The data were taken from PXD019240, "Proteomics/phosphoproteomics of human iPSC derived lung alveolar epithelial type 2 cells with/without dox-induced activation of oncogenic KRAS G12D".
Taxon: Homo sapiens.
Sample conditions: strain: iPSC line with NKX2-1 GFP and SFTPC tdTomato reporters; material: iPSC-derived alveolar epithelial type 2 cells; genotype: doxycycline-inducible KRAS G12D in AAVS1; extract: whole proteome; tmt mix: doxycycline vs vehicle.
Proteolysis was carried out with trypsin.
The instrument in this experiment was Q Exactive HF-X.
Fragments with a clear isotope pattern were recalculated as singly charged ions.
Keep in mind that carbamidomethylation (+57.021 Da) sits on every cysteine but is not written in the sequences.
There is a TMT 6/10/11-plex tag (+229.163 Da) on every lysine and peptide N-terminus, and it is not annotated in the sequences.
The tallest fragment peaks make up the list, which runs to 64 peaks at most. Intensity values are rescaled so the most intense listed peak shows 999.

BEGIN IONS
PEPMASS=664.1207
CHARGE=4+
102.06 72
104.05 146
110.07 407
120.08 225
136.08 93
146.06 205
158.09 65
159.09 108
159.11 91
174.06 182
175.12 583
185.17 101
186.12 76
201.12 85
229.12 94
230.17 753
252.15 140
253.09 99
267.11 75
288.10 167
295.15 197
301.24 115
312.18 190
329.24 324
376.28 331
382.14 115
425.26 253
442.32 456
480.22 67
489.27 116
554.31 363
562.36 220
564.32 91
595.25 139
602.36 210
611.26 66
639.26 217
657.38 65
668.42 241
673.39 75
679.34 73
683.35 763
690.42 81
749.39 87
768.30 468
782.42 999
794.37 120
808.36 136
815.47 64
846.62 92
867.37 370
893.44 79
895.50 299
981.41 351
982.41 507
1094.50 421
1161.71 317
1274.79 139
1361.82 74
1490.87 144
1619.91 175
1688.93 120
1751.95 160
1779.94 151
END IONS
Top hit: LQADFKISEECIAQWK
Confidence in the match: almost certain, 99%
Elemental formula: C112[13C]12H196N25[15N]3O33S | Calculated mass: 2652.4554 Da | Share of listed intensity explained: 22% | Bond coverage: 10 of 15 | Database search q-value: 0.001
What each peak is: 230.17: whole tag, 376.28: y1, 1161.71: b6, 120.08: F immonium, 562.36: y2, 1619.91: b10, 1751.95: a11, 1779.94: b11, 1490.87: b9, 1274.79: b7, 159.09: W immonium, 690.42: y3, 673.39: y3-NH3, 1361.82: b8, 102.06: E immonium, 657.38: b4